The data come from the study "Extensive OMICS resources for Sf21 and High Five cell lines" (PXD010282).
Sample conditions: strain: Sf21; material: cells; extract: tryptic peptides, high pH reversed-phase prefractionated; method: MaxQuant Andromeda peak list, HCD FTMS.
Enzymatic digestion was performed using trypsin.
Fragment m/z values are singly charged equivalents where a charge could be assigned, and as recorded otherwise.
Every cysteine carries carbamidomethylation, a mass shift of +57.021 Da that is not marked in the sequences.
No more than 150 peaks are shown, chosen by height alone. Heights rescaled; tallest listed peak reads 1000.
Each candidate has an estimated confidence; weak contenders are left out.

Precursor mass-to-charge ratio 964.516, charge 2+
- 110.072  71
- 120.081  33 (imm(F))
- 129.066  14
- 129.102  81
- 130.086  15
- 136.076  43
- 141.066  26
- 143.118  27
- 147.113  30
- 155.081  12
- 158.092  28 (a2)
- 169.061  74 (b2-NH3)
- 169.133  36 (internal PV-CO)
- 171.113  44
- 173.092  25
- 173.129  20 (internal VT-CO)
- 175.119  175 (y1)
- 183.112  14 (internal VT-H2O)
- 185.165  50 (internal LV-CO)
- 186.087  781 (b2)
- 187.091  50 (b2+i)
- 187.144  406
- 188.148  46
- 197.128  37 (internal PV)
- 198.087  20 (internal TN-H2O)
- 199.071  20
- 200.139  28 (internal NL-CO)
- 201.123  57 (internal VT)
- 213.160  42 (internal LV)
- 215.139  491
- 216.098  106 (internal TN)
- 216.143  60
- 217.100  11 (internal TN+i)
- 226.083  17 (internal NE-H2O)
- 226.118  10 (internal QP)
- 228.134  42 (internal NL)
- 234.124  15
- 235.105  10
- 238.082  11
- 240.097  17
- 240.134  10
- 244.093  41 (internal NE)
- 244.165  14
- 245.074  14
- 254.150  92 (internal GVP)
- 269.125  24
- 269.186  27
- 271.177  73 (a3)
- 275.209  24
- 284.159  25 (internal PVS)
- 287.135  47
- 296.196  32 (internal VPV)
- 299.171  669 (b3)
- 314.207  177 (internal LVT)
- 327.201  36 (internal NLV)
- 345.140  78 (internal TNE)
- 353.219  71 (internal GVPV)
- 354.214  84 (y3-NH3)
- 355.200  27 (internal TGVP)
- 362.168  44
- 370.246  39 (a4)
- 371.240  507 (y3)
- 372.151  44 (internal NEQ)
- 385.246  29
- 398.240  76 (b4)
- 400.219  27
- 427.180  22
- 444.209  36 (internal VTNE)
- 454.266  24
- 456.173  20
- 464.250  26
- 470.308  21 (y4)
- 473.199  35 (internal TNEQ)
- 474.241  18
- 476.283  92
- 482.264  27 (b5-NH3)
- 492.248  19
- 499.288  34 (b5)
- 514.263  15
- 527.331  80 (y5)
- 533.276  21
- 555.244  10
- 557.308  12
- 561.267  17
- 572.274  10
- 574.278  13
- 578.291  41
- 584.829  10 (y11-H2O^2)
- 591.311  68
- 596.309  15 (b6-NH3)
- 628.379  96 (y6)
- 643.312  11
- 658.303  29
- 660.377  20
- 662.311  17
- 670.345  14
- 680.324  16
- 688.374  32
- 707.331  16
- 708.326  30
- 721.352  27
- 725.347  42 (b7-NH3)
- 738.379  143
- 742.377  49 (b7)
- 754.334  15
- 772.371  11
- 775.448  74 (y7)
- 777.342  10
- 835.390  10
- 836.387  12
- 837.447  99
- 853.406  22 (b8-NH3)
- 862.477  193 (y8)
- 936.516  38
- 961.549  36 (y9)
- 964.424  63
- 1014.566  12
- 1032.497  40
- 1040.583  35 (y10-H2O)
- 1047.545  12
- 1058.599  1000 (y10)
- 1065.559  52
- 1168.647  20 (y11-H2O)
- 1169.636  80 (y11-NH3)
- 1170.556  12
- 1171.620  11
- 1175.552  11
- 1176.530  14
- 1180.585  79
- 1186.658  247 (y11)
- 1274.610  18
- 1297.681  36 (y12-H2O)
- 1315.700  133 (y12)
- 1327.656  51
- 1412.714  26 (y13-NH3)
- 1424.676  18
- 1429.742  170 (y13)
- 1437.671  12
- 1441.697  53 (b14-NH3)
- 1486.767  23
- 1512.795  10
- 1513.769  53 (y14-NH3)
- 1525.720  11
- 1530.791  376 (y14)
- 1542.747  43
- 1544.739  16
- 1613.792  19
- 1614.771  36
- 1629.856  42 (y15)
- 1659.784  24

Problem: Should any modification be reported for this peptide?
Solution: No modifications to list.

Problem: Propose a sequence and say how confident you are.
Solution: ANLVTNEQPVSFTGVPVR [99%]

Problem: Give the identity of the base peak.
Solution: m/z 1058.599 represents y10, namely the last 10 residues (PVSFTGVPVR), charge 1+.

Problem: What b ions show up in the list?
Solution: b2, b3, b4, b5 and b7.

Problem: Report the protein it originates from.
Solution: Calcium channel flower (SFRICE_025614, A0A2H1WRF6, Spodoptera frugiperda), residues 224 to 241 (not unique: other genes encoding it, 1).